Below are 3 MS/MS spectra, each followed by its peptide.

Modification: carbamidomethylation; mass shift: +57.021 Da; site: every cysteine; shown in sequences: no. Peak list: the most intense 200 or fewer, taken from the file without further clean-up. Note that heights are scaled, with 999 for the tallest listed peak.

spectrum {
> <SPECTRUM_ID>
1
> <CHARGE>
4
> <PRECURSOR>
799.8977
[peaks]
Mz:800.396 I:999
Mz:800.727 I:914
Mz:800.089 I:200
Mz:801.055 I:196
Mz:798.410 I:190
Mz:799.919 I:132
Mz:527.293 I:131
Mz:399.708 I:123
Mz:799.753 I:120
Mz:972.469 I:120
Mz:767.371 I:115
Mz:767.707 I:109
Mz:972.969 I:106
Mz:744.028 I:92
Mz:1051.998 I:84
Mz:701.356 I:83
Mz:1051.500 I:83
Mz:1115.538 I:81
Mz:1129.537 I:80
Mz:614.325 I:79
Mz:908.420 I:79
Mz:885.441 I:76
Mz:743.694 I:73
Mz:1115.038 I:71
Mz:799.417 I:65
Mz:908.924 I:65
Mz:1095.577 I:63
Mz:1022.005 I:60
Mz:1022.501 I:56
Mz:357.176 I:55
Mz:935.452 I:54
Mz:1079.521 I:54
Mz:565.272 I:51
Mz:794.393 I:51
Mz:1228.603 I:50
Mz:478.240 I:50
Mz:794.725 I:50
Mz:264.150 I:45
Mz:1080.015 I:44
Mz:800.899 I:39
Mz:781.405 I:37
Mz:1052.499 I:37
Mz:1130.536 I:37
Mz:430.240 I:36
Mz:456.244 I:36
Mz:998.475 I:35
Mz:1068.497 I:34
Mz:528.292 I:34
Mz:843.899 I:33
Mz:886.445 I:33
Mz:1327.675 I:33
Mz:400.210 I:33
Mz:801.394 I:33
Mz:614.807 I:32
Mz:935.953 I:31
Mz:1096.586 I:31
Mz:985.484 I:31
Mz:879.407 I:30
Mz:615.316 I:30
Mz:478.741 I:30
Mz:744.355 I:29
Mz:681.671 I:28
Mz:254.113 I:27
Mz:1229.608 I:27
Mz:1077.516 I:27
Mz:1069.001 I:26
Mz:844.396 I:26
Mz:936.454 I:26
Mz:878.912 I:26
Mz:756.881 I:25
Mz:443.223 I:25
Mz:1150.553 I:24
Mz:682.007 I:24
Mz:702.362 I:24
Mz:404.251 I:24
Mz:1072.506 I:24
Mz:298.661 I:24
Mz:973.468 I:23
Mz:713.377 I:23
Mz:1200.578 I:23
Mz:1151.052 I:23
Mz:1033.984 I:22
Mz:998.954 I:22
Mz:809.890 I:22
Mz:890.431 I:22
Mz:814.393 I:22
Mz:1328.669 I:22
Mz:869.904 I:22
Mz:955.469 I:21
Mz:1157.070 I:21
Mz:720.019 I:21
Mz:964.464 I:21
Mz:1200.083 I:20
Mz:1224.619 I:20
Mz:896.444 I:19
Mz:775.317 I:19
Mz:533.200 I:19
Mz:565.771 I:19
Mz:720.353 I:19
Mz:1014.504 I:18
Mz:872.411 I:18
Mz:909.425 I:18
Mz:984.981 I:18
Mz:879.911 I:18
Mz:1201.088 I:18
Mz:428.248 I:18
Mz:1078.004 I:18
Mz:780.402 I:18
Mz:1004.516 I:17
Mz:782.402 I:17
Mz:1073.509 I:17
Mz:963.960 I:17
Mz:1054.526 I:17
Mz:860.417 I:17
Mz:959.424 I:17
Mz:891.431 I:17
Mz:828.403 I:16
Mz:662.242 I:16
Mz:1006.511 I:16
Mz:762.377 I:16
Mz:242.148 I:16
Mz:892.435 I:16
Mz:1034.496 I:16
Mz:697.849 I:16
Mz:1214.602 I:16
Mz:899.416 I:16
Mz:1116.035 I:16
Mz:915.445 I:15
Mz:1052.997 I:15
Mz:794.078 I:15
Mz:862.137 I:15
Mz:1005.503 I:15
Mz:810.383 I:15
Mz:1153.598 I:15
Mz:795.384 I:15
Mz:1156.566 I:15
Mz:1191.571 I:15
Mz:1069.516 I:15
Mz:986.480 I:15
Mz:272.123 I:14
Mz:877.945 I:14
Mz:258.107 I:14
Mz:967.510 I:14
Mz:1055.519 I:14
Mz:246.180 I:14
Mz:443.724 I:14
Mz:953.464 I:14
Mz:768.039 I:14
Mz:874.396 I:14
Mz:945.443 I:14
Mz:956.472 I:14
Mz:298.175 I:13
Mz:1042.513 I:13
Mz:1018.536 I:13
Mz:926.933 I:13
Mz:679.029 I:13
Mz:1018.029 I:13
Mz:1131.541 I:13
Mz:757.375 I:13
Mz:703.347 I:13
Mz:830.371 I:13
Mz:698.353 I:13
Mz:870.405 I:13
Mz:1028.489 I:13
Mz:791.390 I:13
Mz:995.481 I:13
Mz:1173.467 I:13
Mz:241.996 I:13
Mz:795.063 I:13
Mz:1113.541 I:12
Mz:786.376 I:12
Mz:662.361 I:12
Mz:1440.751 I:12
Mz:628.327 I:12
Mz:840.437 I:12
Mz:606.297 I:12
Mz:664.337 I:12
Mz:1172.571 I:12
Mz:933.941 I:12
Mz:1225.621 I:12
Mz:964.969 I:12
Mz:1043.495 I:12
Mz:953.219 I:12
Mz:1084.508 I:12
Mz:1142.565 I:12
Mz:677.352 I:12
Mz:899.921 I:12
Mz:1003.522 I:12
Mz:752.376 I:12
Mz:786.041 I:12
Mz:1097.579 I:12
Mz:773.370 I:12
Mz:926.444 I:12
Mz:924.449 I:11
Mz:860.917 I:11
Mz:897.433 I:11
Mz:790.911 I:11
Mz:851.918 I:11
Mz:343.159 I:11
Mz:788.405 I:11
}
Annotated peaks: 430.240 (y4) | 527.293 (y5 +P) | 264.150 (y5(2+)) | 614.325 (y6 +S) | 701.356 (y7 +S) | 399.708 (y8(2+) +P) | 885.441 (y9 +S) | 443.223 (y9(2+)) | 1095.577 (y11 +PL) | 1224.619 (y12 +E) | 756.881 (y14(2+) +CK) | 814.393 (y15(2+) +D) | 878.912 (y16(2+) +E) | 935.452 (y17(2+) +L) | 984.981 (y18(2+) +V) | 272.123 (b3 +SSP) | 343.159 (b4 +A) | 456.244 (b5 +L) | 713.377 (b7 +KE) | 828.403 (b8 +D) | 915.445 (b9 +S) | 1014.504 (b10 +V) | 1129.537 (b11 +D) | 565.272 (b11(2+)) | 1228.603 (b12 +V) | 614.807 (b12(2+)) | 1327.675 (b13 +V) | 664.337 (b13(2+)) | 1440.751 (b14 +L) | 1051.500 (b19(2+)) | 1156.566 (b21(2+) +PL) | 1200.083 (b22(2+) +S) | 955.469 (b27(3+)) | 298.661 (y6-H2O(2+)) | 780.402 (y8-H2O) | 869.904 (y16-H2O(2+)) | 926.444 (y17-H2O(2+)) | 926.933 (y17-NH3(2+)) | 254.113 (b3-H2O) | 897.433 (b9-H2O) | 606.297 (b12-NH3(2+)) | 1191.571 (b22-NH3(2+)) | 428.248 (a5) | 298.175 (int PLS) | 533.200 (int EDCK) | 400.210 (y8(2+)+i) | 443.724 (y9(2+)+i) | 528.292 (y5+i) | 565.771 (b11(2+)+i) | 615.316 (b12(2+)+i) | 702.362 (y7+i) | 757.375 (y14(2+)+i) | 870.405 (y16-H2O(2+)+i) | 879.407 (y16(2+)+i) | 879.911 (y16(2+)+2i) | 886.445 (y9+i) | 935.953 (y17(2+)+i) | 936.454 (y17(2+)+2i) | 985.484 (y18(2+)+i) | 1051.998 (b19(2+)+i) | 1052.499 (b19(2+)+2i) | 1052.997 (b19(2+)+3i) | 1096.586 (y11+i) | 1097.579 (y11+2i) | 1130.536 (b11+i) | 1131.541 (b11+2i) | 1157.070 (b21(2+)+i) | 1200.578 (b22(2+)+i) | 1201.088 (b22(2+)+2i) | 1225.621 (y12+i) | 1229.608 (b12+i) | 1328.669 (b13+i)
Candidate peptides:
  SSPALKEDSVDVVLEDCKEPLSPSSPPTGR (confident)

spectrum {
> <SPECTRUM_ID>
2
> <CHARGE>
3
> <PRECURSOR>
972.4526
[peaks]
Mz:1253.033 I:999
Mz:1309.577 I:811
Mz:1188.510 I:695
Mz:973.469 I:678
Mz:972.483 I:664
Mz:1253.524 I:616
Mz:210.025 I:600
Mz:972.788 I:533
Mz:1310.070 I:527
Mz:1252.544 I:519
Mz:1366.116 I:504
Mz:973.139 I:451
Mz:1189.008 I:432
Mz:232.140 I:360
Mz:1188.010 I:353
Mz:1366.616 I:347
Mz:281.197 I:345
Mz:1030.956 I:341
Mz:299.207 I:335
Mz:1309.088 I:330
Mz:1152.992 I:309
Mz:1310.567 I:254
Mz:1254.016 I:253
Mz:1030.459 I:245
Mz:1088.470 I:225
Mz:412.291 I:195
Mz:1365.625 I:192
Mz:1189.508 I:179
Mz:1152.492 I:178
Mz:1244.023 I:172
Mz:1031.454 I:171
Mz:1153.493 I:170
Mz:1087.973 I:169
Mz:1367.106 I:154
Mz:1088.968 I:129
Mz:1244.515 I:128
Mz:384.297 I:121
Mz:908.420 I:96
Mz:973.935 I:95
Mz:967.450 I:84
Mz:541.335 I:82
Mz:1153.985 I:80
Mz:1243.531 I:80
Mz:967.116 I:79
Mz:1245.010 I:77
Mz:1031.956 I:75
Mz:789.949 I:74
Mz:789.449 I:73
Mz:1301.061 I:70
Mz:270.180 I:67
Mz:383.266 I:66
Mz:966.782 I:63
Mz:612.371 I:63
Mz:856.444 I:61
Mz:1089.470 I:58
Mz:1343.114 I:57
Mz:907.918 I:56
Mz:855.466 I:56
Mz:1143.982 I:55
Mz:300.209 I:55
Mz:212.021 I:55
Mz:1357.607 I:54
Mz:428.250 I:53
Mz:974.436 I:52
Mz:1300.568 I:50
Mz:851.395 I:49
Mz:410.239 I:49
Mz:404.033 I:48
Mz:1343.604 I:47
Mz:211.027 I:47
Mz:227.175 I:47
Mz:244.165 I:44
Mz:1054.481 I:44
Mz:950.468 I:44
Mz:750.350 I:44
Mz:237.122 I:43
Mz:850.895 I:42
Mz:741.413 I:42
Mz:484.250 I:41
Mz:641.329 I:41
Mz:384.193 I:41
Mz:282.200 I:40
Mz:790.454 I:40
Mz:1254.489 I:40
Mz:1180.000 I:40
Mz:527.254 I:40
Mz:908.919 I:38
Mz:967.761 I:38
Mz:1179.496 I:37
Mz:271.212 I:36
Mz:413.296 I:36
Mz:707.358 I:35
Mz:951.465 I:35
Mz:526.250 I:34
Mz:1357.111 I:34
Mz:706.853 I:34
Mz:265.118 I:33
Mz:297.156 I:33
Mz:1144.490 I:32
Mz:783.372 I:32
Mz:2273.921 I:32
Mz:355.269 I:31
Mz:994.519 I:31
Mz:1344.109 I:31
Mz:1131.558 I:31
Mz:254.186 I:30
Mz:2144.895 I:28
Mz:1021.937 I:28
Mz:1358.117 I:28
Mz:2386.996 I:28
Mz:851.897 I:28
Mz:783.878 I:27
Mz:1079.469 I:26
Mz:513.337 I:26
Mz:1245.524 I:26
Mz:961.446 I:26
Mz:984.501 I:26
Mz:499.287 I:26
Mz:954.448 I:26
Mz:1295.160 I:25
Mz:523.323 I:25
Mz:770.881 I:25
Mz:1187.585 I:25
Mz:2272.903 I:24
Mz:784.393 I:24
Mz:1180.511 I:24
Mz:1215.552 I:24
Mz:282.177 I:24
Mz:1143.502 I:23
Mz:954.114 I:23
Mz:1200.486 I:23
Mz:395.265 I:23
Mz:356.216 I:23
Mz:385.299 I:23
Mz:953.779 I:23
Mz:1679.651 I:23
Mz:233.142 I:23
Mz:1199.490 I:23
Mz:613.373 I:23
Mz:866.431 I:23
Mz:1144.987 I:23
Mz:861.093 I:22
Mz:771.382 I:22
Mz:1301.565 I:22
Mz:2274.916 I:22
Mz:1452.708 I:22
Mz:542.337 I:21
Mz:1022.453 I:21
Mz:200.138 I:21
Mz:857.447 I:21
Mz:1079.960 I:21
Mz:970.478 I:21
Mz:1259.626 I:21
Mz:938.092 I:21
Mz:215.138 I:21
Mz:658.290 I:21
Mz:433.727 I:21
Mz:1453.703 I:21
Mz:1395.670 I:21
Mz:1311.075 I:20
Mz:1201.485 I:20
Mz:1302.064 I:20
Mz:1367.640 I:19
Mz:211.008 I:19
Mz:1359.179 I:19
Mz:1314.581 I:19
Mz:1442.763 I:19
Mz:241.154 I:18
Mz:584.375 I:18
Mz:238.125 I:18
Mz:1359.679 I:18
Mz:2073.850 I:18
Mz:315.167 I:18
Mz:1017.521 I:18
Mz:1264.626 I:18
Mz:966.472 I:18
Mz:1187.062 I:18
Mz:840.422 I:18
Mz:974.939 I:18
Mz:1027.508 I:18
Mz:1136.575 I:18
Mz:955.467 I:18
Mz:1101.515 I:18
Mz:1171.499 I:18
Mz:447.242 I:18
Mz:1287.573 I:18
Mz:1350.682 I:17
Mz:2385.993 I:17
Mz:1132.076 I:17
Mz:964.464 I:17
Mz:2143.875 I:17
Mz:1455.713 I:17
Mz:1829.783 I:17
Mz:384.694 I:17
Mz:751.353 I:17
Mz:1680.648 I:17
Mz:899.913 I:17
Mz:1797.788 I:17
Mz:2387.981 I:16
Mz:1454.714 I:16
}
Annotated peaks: 232.140 (y2 +GR) | 384.193 (y6(2+)) | 433.727 (y7(2+) +V) | 484.250 (y8(2+) +T) | 641.329 (y11(2+) +SNI) | 706.853 (y12(2+) +M) | 770.881 (y13(2+) +Q) | 850.895 (y14(2+) +C) | 907.918 (y15(2+) +N) | 1030.459 (y17(2+) +NM) | 1087.973 (y18(2+) +D) | 1152.492 (y19(2+) +E) | 1188.010 (y20(2+) +A) | 1252.544 (y21(2+) +E) | 1309.088 (y22(2+) +I) | 1365.625 (y23(2+) +L) | 299.207 (b3 +GKL) | 412.291 (b4 +I) | 541.335 (b5 +E) | 612.371 (b6 +A) | 741.413 (b7 +E) | 856.444 (b8 +D) | 970.478 (b9 +N) | 1101.515 (b10 +M) | 1215.552 (b11 +N) | 750.350 (y6-NH3) | 950.468 (y8-NH3) | 1264.626 (y11-NH3) | 1395.670 (y12-NH3) | 1797.788 (y15-NH3) | 1021.937 (y17-NH3(2+)) | 1079.469 (y18-NH3(2+)) | 1143.982 (y19-NH3(2+)) | 1179.496 (y20-NH3(2+)) | 1243.531 (y21-H2O(2+)) | 1244.023 (y21-NH3(2+)) | 1300.568 (y22-NH3(2+)) | 1357.111 (y23-NH3(2+)) | 281.197 (b3-H2O) | 282.177 (b3-NH3) | 395.265 (b4-NH3) | 523.323 (b5-H2O) | 271.212 (a3) | 384.297 (a4) | 513.337 (a5) | 584.375 (a6) | 1187.585 (a11) | 966.782 (p-NH3(3+)) | 215.138 (int IT) | 227.175 (int LI) | 237.122 (int TY-CO) | 265.118 (int TY) | 297.156 (int SNI-H2O) | 315.167 (int SNI) | 355.269 (int KLI) | 356.216 (int LIE) | 428.250 (int NITV) | 233.142 (y2+i) | 282.200 (b3-H2O+i) | 300.209 (b3+i) | 384.694 (y6(2+)+i) | 385.299 (a4+i) | 413.296 (b4+i) | 542.337 (b5+i) | 613.373 (b6+i) | 707.358 (y12(2+)+i) | 751.353 (y6-NH3+i) | 771.382 (y13(2+)+i) | 851.395 (y14(2+)+i) | 851.897 (y14(2+)+2i) | 857.447 (b8+i) | 908.420 (y15(2+)+i) | 908.919 (y15(2+)+2i) | 951.465 (y8-NH3+i) | 967.116 (p-NH3(3+)+i) | 967.450 (p-NH3(3+)+2i) | 1022.453 (y17-NH3(2+)+i) | 1030.956 (y17(2+)+i) | 1031.454 (y17(2+)+2i) | 1031.956 (y17(2+)+3i) | 1079.960 (y18-NH3(2+)+i) | 1088.470 (y18(2+)+i) | 1088.968 (y18(2+)+2i) | 1089.470 (y18(2+)+3i) | 1144.490 (y19-NH3(2+)+i) | 1144.987 (y19-NH3(2+)+2i) | 1152.992 (y19(2+)+i) | 1153.493 (y19(2+)+2i) | 1153.985 (y19(2+)+3i) | 1180.000 (y20-NH3(2+)+i) | 1180.511 (y20-NH3(2+)+2i) | 1188.510 (y20(2+)+i) | 1189.008 (y20(2+)+2i) | 1189.508 (y20(2+)+3i) | 1244.515 (y21-NH3(2+)+i) | 1245.010 (y21-NH3(2+)+2i) | 1245.524 (y21-NH3(2+)+3i) | 1253.033 (y21(2+)+i) | 1253.524 (y21(2+)+2i) | 1254.016 (y21(2+)+3i) | 1301.061 (y22-NH3(2+)+i) | 1301.565 (y22-NH3(2+)+2i) | 1302.064 (y22-NH3(2+)+3i) | 1309.577 (y22(2+)+i) | 1310.070 (y22(2+)+2i) | 1310.567 (y22(2+)+3i) | 1357.607 (y23-NH3(2+)+i) | 1358.117 (y23-NH3(2+)+2i) | 1366.116 (y23(2+)+i) | 1366.616 (y23(2+)+2i) | 1367.106 (y23(2+)+3i)
Candidate peptides:
  GKLIEAEDNMNCQMSNITVTYRDGR (confident)

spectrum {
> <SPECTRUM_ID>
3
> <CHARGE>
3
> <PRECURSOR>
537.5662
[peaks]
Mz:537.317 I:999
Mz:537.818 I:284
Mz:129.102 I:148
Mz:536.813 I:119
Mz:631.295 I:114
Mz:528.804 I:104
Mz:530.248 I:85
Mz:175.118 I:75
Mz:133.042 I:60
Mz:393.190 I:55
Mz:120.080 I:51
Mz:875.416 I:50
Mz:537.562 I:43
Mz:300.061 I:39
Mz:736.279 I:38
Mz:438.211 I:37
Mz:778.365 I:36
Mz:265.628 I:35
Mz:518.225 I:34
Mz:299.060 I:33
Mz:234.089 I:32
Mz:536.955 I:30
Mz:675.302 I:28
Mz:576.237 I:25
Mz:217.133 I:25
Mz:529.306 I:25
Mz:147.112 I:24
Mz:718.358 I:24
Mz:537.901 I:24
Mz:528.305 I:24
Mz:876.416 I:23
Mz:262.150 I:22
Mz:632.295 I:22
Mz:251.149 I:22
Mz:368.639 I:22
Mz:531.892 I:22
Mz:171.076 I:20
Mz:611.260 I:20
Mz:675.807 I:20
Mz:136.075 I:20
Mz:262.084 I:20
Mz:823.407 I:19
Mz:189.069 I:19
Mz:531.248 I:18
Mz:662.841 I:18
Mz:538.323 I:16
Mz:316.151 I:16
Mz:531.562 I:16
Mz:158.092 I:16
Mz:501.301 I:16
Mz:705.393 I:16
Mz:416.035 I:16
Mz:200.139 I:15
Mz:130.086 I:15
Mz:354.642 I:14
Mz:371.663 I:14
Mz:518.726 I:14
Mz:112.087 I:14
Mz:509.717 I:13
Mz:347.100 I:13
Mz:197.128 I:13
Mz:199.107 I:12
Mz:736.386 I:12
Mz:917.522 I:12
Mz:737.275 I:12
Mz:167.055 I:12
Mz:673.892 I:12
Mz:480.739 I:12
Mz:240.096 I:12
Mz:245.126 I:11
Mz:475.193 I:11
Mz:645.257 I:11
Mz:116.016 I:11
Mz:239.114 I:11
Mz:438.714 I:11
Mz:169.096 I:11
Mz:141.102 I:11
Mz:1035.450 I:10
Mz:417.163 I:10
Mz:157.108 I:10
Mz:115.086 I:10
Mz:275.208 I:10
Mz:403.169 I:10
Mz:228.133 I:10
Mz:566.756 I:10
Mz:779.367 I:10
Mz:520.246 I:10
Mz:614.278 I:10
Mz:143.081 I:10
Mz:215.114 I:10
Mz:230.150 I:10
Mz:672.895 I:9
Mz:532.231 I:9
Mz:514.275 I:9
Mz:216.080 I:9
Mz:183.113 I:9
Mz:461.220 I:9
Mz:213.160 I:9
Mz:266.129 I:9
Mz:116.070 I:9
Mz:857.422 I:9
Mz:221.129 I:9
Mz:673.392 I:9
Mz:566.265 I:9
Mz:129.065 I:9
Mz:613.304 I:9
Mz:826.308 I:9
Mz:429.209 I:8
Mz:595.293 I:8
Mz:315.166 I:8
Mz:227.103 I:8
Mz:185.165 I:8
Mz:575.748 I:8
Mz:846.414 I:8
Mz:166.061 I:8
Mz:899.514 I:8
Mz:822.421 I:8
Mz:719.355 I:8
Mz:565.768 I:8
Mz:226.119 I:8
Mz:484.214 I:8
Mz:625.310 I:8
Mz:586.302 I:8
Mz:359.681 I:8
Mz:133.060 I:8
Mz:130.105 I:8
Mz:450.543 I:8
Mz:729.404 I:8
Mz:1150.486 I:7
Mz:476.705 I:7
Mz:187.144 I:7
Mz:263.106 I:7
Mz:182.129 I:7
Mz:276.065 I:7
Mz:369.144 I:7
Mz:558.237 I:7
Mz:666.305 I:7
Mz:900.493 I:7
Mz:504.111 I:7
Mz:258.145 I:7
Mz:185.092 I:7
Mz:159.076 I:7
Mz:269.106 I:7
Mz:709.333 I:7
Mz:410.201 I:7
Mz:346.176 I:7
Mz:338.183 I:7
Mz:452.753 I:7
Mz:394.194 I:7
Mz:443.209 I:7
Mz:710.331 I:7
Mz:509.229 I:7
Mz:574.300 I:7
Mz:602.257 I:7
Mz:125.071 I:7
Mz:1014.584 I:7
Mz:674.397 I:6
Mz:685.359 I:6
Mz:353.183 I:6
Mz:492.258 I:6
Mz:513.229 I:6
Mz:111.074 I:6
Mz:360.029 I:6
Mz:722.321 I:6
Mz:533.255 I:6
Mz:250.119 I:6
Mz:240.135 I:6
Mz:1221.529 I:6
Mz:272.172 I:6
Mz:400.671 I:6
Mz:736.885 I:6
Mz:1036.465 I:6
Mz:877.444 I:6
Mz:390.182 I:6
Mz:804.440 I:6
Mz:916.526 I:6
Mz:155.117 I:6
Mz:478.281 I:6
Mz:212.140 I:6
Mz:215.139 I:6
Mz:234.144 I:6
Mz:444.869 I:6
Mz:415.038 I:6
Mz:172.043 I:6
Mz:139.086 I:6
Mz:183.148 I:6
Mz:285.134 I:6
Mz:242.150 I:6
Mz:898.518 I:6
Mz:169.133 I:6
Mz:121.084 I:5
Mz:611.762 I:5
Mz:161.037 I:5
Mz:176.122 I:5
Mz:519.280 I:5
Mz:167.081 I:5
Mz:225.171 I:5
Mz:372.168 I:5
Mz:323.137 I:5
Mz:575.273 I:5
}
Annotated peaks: 175.118 (y1 +R) | 262.150 (y2 +S) | 393.190 (y3 +M) | 530.248 (y4 +H) | 265.628 (y4(2+)) | 631.295 (y5 +T) | 316.151 (y5(2+)) | 778.365 (y6 +F) | 875.416 (y7 +P) | 438.211 (y7(2+)) | 1035.450 (y8 +C) | 518.225 (y8(2+)) | 1150.486 (y9 +D) | 611.260 (y10(2+) +A) | 675.302 (y11(2+) +K) | 450.543 (y11(3+)) | 484.214 (y12(3+) +T) | 262.084 (b2 +CT) | 390.182 (b3 +K) | 461.220 (b4 +A) | 576.237 (b5 +D) | 736.279 (b6 +C) | 368.639 (b6(2+)) | 417.163 (b7(2+) +P) | 157.108 (y1-H2O) | 158.092 (y1-NH3) | 245.126 (y2-NH3) | 429.209 (y7-H2O(2+)) | 509.717 (y8-NH3(2+)) | 602.257 (y10-H2O(2+)) | 666.305 (y11-H2O(2+)) | 443.209 (b4-H2O) | 558.237 (b5-H2O) | 133.042 (a1) | 234.089 (a2) | 531.562 (p-H2O(3+)) | 531.892 (p-NH3(3+)) | 537.562 (p(3+)) | 200.139 (int KA) | 212.140 (int TK-H2O) | 230.150 (int TK) | 239.114 (int TH) | 269.106 (int HM) | 276.065 (int DC) | 315.166 (int KAD) | 346.176 (int PFT) | 347.100 (int ADC) | 475.193 (int KADC) | 614.278 (int PFTHM) | 112.087 (imm R-NH3) | 120.080 (imm F) | 121.084 (imm F+i) | 176.122 (y1+i) | 266.129 (y4(2+)+i) | 369.144 (b6(2+)+i) | 394.194 (y3+i) | 438.714 (y7(2+)+i) | 518.726 (y8(2+)+i) | 531.248 (y4+i) | 532.231 (p-NH3(3+)+i) | 537.901 (p(3+)+i) | 611.762 (y10(2+)+i) | 632.295 (y5+i) | 675.807 (y11(2+)+i) | 737.275 (b6+i) | 779.367 (y6+i) | 876.416 (y7+i) | 1036.465 (y8+i)
Candidate peptides:
  CTKADCPFTHMSR (confident)

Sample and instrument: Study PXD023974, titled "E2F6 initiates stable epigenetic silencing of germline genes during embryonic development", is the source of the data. Species: Mus musculus. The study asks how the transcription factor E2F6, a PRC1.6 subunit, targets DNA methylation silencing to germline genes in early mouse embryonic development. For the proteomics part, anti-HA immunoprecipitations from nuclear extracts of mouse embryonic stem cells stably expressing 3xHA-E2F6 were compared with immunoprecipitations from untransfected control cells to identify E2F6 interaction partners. Anti-HA microbead immunoprecipitation from 1 mg nuclear extract, SDS elution, methanol/ammonium acetate precipitation, trypsin digestion; nanoLC-MS/MS on EASY-nLC 1000 with Q Exactive Plus, 160 min gradient; Mascot/Proline identification, spectral count quantification. Spectrometer: Q Exactive Plus.